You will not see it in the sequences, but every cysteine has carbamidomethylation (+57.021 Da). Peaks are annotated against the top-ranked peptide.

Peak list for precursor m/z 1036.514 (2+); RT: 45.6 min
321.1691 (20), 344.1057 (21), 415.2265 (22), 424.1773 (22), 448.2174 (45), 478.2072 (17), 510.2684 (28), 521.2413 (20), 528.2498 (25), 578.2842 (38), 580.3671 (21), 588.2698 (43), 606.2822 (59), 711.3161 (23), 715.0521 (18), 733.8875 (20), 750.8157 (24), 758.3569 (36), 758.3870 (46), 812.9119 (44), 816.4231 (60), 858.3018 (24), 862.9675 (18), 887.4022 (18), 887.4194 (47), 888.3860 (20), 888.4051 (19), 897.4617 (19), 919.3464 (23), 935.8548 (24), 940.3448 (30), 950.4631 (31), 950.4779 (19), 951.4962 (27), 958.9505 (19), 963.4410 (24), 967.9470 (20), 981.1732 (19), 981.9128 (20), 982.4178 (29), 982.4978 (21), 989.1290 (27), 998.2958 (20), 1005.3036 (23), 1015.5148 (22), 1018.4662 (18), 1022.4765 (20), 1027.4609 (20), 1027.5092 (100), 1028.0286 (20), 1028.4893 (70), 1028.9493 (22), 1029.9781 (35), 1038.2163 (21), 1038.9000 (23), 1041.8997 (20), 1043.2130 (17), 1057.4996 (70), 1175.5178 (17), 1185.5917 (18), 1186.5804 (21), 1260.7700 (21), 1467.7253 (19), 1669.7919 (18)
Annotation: b4 at 448.2174 | b6-H2O at 588.2698 | b6 at 606.2822 | y14++ at 733.8875 | y7 at 758.3870 | y16++ at 812.9119 | b8 at 816.4231 | y8 at 887.4194 | y18++ at 950.4779 | b10 at 1015.5148 | precursor-H2O++ at 1027.5092 | precursor-NH3++ at 1028.0286 | y11 at 1185.5917
Sequences that fit:
#1 TAFQGTPLAQAVEGPSENVR - 0.75
Measured neutral mass: 2071.013 Da

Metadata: The sample: organism: Macaca fascicularis; material: sperm. Proteolysis: trypsin. Recorded on timsTOF Pro.